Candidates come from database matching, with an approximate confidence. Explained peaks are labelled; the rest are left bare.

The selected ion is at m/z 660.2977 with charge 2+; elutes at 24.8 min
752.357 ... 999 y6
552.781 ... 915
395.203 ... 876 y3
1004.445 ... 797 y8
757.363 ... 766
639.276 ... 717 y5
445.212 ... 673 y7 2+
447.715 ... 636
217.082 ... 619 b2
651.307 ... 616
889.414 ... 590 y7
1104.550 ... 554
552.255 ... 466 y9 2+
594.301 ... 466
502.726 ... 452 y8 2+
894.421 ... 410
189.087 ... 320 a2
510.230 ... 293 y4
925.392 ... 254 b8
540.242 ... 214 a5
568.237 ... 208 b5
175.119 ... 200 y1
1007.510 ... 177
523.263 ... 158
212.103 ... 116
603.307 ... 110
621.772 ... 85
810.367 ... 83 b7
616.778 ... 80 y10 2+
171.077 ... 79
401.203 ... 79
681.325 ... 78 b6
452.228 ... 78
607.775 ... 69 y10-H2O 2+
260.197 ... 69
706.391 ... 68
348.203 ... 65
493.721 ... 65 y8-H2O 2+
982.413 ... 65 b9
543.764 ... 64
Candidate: SEVDHLEDGYR
Confidence in the match: near certain, 99%
Other contenders: none found
Chemical formula: C55H82N16O22; Monoisotopic mass: 1318.5790 Da; Precursor mass error: +1.4 ppm; Intensity explained: 60%; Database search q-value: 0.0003; Order not shown by the fragments: none

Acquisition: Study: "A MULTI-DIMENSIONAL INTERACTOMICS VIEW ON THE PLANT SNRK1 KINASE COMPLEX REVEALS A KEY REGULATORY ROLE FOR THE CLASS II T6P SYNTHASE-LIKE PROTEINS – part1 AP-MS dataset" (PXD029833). Organism(s): Arabidopsis thaliana. Digestion of the proteins employed trypsin.